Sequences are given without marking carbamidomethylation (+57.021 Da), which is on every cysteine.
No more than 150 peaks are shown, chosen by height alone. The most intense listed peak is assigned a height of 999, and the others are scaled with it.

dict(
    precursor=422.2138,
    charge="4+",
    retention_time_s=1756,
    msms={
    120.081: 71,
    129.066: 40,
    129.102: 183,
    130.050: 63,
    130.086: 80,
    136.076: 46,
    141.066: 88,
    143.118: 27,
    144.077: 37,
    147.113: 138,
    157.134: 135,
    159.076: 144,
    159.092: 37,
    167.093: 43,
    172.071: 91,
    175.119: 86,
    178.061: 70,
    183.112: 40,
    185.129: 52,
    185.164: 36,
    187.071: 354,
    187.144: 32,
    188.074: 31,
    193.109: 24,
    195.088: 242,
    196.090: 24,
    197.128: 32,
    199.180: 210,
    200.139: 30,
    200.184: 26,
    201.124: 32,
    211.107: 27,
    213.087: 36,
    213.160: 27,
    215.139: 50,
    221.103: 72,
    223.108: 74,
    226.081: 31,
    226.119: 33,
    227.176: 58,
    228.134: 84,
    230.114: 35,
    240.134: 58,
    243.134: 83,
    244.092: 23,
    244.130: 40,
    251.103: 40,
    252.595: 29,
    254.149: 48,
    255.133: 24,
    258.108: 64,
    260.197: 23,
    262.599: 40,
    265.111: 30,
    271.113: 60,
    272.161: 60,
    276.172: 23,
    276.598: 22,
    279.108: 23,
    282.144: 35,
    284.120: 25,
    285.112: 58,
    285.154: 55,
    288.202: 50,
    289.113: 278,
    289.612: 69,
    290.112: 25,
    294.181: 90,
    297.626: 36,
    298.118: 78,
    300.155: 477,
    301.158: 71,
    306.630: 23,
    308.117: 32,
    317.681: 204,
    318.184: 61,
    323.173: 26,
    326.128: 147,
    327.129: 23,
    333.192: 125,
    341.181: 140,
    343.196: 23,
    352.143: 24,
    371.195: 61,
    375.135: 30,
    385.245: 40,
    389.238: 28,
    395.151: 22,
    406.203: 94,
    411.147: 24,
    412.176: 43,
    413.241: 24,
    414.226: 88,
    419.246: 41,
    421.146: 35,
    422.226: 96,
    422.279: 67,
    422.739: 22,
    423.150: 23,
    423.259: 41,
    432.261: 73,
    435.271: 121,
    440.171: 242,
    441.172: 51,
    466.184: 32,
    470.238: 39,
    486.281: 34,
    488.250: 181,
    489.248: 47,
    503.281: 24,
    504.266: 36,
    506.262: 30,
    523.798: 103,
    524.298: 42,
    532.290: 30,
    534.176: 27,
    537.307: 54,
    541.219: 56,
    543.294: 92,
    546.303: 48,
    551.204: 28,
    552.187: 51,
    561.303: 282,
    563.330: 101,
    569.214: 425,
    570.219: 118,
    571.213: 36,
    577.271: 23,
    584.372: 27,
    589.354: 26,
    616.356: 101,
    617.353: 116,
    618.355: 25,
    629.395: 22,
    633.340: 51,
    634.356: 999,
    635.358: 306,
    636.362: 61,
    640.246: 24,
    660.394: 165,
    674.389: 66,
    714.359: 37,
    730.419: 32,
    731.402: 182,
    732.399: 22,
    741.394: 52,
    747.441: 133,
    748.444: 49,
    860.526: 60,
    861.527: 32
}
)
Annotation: {"147.113": "y1", "294.181": "y2", "537.307": "y4", "634.356": "y5", "317.681": "y5^2+", "747.441": "y6", "860.526": "y7", "523.798": "y9^2+", "195.088": "b2", "326.128": "b3", "440.171": "b4", "569.214": "b5", "285.112": "b5^2+", "640.246": "b6", "129.102": "y1-H2O", "130.086": "y1-NH3", "276.172": "y2-H2O", "730.419": "y6-NH3", "486.281": "y8-H2O^2+", "308.117": "b3-H2O", "551.204": "b5-H2O", "552.187": "b5-NH3", "276.598": "b5-NH3^2+", "167.093": "a2", "412.176": "a4", "541.219": "a5", "258.108": "EAG internal", "282.144": "GEL-H2O internal", "300.155": "GEL internal", "341.181": "PDK internal", "371.195": "AGEL internal", "375.135": "MNE internal", "413.241": "GELI internal", "488.250": "PDKF internal", "120.081": "Imm-F", "196.090": "b2 iso1", "301.158": "GEL internal iso1", "318.184": "y5^2+ iso1", "327.129": "b3 iso1", "441.172": "b4 iso1", "489.248": "PDKF internal iso1", "524.298": "y9^2+ iso1", "570.219": "b5 iso1", "635.358": "y5 iso1", "636.362": "y5 iso2", "748.444": "y6 iso1", "861.527": "y7 iso1"}
Best hit: GHMNEAGELIPDKFK - 99%
Formula: C74H116N20O23S | Calculated monoisotopic mass: 1684.8243 Da | Share of listed intensity explained: 47% | Bond coverage: 11 of 14 | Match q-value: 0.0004 | Taxon: Psylliodes chrysocephalus

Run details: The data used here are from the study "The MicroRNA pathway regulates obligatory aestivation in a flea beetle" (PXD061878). The sample was taken from Psylliodes chrysocephalus. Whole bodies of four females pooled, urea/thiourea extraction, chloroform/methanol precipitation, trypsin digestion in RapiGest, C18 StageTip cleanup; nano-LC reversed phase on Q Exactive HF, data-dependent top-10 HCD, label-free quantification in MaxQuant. Experimental condition: material: whole body, adult females (pool of 4). Peptides were generated by digestion with trypsin. Fragmentation used: HCD.